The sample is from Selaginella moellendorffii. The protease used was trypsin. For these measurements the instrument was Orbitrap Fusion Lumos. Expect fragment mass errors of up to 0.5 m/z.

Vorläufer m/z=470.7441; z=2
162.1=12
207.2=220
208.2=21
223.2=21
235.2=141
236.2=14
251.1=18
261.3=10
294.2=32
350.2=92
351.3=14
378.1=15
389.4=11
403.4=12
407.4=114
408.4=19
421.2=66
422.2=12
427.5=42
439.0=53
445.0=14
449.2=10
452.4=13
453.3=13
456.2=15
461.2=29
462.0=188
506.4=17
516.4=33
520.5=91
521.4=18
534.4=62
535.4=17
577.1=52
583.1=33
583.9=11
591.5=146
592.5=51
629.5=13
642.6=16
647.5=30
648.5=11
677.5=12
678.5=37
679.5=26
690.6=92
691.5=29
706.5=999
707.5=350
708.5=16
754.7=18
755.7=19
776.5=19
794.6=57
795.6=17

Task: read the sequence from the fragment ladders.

The neutral mass calculated from the precursor m/z 470.7441 and charge 2+ is 939.474 Da.

y fragments, read from the C-terminus, starting with one water and one proton (19.018):
y2 294.2: +275.2 = a gap, perhaps F + K/Q, or K/Q + M(+15.99)
y3 407.4: +113.2 = L/I
y4 520.5: +113.1 = L/I
y5 591.5: +71.0 = A
y6 706.5: +115.0 = D
Whole peptide (MH+) minus the last y ion: 234.0 = an unassigned stretch

Start at 1.007 (a proton) and follow the b series from the N-terminus:
b? 235.2: +234.2 = an unassigned stretch
b? 350.2: +115.0 = D
b? 421.2: +71.0 = A
b? 534.4: +113.2 = L/I
b? 647.5: +113.1 = L/I
b? 794.6: +147.1 = a gap consistent with F, or M(+15.99)
From the final b ion to the full peptide (MH+, water subtracted): 127.9 = K/Q

Together the steps give [234.2]DALL[147.1](K/Q), with each open stretch written as its mass. Any L could be I.

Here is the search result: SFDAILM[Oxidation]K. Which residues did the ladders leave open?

SF accounts for the 234.2 gap (calc. 234.100).
M[Oxidation] accounts for the 147.1 gap (calc. 147.035).
The peptide's calculated mass is 939.474 Da.

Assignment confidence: high
What each peak is: a2 at 207.2; b2 at 235.2; y2 at 294.2; b3 at 350.2; b3 13C at 351.3; y3 at 407.4; y3 13C at 408.4; b4 at 421.2; b4 13C at 422.2; y7 2+ at 427.5; prec-H2O 2+ at 462.0; b5-H2O at 516.4; y4 at 520.5; y4 13C at 521.4; b5 at 534.4; b5 13C at 535.4; y5 at 591.5; y5 13C at 592.5; b6 at 647.5; b6 13C at 648.5; y6 at 706.5; y6 13C at 707.5; b7 at 794.6; b7 13C at 795.6